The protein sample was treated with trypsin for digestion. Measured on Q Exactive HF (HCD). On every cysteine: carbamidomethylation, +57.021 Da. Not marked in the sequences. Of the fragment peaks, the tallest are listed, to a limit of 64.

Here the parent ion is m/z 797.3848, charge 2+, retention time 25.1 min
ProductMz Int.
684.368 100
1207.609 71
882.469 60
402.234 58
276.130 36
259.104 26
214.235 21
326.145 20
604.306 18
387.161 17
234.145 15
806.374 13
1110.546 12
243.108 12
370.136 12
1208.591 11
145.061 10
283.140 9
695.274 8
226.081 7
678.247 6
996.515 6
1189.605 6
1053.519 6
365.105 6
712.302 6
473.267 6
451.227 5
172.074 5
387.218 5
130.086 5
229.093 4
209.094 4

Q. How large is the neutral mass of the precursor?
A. Subtract 1.00728 from the m/z and multiply the result by 2: 1592.755 Da.

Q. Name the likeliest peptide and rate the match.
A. SGNQPGGNPTPGGAPASK
Estimated confidence: 0.99

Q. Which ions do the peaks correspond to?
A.
- 684.368: y(8)
- 1207.609: y(14)
- 882.469: y(10)
- 402.234: y(4)
- 259.104: b(3)
- 326.145: internal PGGN
- 604.306: y(14)^2
- 387.161: b(4)
- 234.145: y(2)
- 1110.546: y(13)
- 243.108: internal NQ
- 370.136: b(4)-NH3
- 145.061: b(2)
- 283.140: internal QPG
- 695.274: b(8)-NH3
- 996.515: y(11)
- 1189.605: y(14)-H2O
- 1053.519: y(12)
- 712.302: b(8)
- 473.267: y(5)
- 451.227: internal PGGAPA
- 130.086: y(1)-NH3
- 229.093: internal GGN

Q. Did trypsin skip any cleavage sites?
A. Zero.